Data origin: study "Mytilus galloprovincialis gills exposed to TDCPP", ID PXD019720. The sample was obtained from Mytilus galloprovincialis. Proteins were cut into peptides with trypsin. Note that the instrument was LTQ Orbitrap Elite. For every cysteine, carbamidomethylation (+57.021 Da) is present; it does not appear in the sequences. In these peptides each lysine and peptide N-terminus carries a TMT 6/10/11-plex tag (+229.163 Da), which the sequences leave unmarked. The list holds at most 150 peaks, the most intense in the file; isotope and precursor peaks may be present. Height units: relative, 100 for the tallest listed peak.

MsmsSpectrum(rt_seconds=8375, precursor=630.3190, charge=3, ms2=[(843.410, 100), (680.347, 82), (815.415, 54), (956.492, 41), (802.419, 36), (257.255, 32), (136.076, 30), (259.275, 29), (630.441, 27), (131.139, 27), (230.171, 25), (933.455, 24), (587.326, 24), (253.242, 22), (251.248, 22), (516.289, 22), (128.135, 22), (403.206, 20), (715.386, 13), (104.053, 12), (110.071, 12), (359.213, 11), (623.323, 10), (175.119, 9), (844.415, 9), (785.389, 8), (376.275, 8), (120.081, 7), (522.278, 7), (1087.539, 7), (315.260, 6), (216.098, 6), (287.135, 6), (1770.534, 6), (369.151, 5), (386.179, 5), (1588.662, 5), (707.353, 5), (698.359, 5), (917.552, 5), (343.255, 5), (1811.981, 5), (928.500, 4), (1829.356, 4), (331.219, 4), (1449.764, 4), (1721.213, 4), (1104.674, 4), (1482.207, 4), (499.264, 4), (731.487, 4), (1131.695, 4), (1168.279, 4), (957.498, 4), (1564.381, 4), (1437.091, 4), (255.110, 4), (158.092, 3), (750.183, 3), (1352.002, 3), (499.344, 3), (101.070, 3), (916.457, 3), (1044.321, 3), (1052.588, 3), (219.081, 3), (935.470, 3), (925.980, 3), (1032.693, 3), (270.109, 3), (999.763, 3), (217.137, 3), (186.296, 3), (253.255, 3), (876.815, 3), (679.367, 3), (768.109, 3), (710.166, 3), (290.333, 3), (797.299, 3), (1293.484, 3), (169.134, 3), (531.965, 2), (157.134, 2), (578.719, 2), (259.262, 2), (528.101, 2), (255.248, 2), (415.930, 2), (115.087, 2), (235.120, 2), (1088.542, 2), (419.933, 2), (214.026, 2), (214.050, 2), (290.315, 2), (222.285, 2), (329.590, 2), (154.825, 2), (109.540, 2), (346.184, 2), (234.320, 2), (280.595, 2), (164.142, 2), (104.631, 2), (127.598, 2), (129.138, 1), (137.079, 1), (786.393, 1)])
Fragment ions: y_1 175.12; y_3 346.18; y_4 403.21; y_5 516.29; y_6 587.33; y_7 715.39; y_8 802.42; y_9 933.46; b_1 359.21; b_2 522.28; b_3 623.32; b_4 680.35; b_5 843.41; b_6 956.49; b_7 1087.54; y_1-17 158.09; y_4-17 386.18; y_5-17 499.26; y_7-17 698.36; y_8-17 785.39; a_1 331.22; a_5 815.42; a_6 928.50; internal SQ 216.10; internal MS 219.08; internal SQA 287.14; imm. Q 101.07; imm. M 104.05; imm. Y 136.08; whole tag 230.17; reporter ion 128.14; reporter ion 129.14; reporter ion 131.14; imm. Y M+1 137.08; y_8-17 M+1 786.39; b_5 M+1 844.42; b_6 M+1 957.50; b_7 M+1 1088.54
First choice: EYTGYLMSQAIGGNR
Estimated confidence: 99%
Competing matches: n/a
Calculated monoisotopic mass: 1887.9352 Da; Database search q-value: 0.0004